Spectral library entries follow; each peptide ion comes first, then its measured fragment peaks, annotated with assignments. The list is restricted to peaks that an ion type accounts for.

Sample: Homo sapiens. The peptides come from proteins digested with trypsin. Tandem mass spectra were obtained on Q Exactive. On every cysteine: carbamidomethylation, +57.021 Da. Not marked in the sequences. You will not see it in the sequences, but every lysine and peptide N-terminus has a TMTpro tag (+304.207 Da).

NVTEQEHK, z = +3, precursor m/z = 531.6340
419.261 Th / 259 b1 | 451.319 Th / 1000 y1 | 490.329 Th / 64 a2 | 518.323 Th / 214 b2 |
588.377 Th / 427 y2 | 601.360 Th / 86 b3-H2O | 619.372 Th / 186 b3 | 748.414 Th / 424 b4 |
876.472 Th / 242 b5 | 1005.518 Th / 465 b6
Match probability: 99%

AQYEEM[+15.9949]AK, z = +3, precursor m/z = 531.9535
293.115 Th / 98 YE internal | 348.258 Th / 50 a1 | 376.251 Th / 310 b1 | 388.117 Th / 150 EEM[+15.9949]-H2O internal |
406.127 Th / 38 EEM[+15.9949] internal | 422.155 Th / 38 YEE internal | 451.319 Th / 903 y1 | 476.315 Th / 35 a2 |
504.310 Th / 962 b2 | 522.357 Th / 1000 y2 | 605.396 Th / 135 y3-CH4SO | 639.378 Th / 90 a3 |
650.346 Th / 71 b3-NH3 | 667.373 Th / 730 b3 | 669.395 Th / 180 y3 | 734.436 Th / 67 y4-CH4SO |
768.418 Th / 57 a4 | 780.427 Th / 48 y4-H2O | 796.416 Th / 867 b4 | 798.439 Th / 105 y4 |
925.458 Th / 272 b5
Match probability: 99%